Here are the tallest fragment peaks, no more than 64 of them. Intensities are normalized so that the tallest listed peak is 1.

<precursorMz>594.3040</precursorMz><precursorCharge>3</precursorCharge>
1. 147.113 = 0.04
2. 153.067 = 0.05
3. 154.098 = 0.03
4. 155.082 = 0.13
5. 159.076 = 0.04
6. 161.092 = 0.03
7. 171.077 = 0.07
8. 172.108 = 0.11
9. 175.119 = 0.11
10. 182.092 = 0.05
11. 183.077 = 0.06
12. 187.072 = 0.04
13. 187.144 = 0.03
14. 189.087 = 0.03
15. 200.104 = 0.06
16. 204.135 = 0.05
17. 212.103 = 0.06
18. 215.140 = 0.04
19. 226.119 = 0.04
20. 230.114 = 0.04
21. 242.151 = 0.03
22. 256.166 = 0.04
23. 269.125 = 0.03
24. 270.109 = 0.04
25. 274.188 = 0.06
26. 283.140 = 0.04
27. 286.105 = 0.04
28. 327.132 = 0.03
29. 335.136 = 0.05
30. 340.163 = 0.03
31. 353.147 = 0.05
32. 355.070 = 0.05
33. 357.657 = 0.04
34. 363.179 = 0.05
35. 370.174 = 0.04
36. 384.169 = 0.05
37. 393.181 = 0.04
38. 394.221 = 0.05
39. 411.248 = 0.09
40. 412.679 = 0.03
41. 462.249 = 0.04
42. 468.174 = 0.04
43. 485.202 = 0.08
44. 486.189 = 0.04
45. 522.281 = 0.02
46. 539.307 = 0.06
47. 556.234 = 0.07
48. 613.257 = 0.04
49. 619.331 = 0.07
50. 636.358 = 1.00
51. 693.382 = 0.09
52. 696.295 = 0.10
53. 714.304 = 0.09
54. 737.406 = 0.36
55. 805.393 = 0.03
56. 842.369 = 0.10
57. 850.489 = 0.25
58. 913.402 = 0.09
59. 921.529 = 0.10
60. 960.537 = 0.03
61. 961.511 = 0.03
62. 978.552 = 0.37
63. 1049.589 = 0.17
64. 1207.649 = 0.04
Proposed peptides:
* QASTDAGTAGALTPQHVR, 99%
Error: +2.1 ppm
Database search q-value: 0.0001
Taxon: Homo sapiens
Measured neutral mass: 1779.890 Da
Residues the ladder does not order: Q1-A2, S3-A6, G7-T8
Interpreted peaks: 159.076 internal AS, 161.092 internal ST-28, 171.077 internal ST-18, 172.108 a2, 175.119 y1, 182.092 b2-18, 183.077 b2-17, 187.072 internal DA, 187.144 internal LT-28, 189.087 internal ST, 200.104 b2, 212.103 internal AGT-18, 215.140 internal LT, 226.119 internal PQ, 230.114 internal AGT, 242.151 internal GAL, 269.125 b3-18, 270.109 b3-17, 274.188 y2, 363.179 internal PQH, 370.174 b4-18, 394.221 y3-17, 411.248 y3, 462.249 internal PQHV, 485.202 b5-18, 486.189 b5-17, 522.281 y4-17, 539.307 y4, 556.234 b6-18, 613.257 b7-18, 619.331 y5-17, 636.358 y5, 714.304 b8-18, 737.406 y6, 842.369 b10-18, 850.489 y7, 913.402 b11-18, 921.529 y8, 960.537 y9-18, 978.552 y9, 1049.589 y10, 1207.649 y12

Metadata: Sampled organism(s): Homo sapiens. Experimental condition: material: cells; extract: streptavidin pull-down of biotinylated proteins. Digest: trypsin. Instrument used: Q Exactive HF. Processing: isotope clusters collapsed and converted to charge 1; other peaks left as measured.